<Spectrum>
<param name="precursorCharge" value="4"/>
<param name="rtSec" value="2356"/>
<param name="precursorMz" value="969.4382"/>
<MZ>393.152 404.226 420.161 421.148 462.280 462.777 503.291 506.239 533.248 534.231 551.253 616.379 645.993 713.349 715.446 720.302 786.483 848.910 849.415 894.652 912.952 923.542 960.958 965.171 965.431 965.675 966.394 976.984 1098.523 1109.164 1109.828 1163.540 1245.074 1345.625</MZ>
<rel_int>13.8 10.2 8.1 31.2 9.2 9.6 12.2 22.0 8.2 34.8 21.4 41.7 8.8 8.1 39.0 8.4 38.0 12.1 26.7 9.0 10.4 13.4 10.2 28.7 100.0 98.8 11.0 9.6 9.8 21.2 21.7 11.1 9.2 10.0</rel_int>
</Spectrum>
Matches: {"QDGHLWC[Carbamidomethyl]STTSNYEQDQKYSFC[Carbamidomethyl]TDHAVLVQTR": 0.90}
Modified residues: carbamidomethylation on C7 and carbamidomethylation on C22; Formula: C165H244N48O57S2; Monoisotopic mass: 3873.7111 Da; Explained intensity: 50%; Backbone bonds with an ion: 11 of 31; Source protein: Fibronectin (Fn1, P11276); Protein positions: 380-411; Neutral mass: 3873.724 Da
Assigned peaks:
y3 404.226
b4-H2O 420.161
b4-NH3 421.148
y8++ 462.280
y8++ 13C 462.777
y4 503.291
b5-H2O 533.248
b5-NH3 534.231
b5 551.253
y5 616.379
y6 715.446
b6-NH3 720.302
y7 786.483
y14++ 848.910
y15++ 912.952
y8 923.542
precursor-NH3++++ 965.171
b8-H2O 966.394
y16++ 976.984
y18++ 1098.523

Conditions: Source species: Mus musculus. Recorded for this sample: strain: GAN-KP gastric cancer cells; material: extracellular vesicles from conditioned medium. For digestion, trypsin was used. Mass spectrometer: Q Exactive.